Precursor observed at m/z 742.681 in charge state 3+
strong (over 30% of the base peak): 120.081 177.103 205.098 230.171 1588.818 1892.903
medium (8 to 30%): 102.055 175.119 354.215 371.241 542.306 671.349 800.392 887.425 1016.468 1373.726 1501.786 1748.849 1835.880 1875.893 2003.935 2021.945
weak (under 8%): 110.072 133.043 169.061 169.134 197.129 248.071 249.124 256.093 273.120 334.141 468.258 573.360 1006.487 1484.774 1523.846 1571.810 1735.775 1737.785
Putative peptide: GFEGSC(cam)SQK(tmt)ESEEGNPVR [high]
Molecular formula: C88[13C]4H145N26[15N]O35S
Intensity explained: 91%
Cleavages seen: 14 of 17
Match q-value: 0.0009
Observed mass: 2225.021 Da
Assigned peaks: 175.12 -> y1, 371.24 -> y3, 542.31 -> y5, 671.35 -> y6, 800.39 -> y7, 887.43 -> y8, 1016.47 -> y9, 1373.73 -> y10, 1501.79 -> y11, 1588.82 -> y12, 1748.85 -> y13, 1835.88 -> y14, 1892.90 -> y15, 2021.95 -> y16, 205.10 -> b2, 334.14 -> b3, 354.22 -> y3-NH3, 468.26 -> y4-NH3, 2003.94 -> y16-H2O, 177.10 -> a2, 169.13 -> internal-PV-CO, 197.13 -> internal-PV, 248.07 -> internal-SC(cam), 573.36 -> internal-SQK(tmt), 102.06 -> Imm-E, 120.08 -> Imm-F, 133.04 -> Imm-C(cam), 230.17 -> tag ion

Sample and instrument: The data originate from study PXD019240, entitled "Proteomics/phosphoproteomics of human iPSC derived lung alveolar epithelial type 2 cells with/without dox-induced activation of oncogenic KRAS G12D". The sample originates from Homo sapiens. The protease here was trypsin. Spectrometer: Q Exactive HF-X. The peak lists were processed by MaxQuant, which moves fragments of known charge to their 1+ m/z.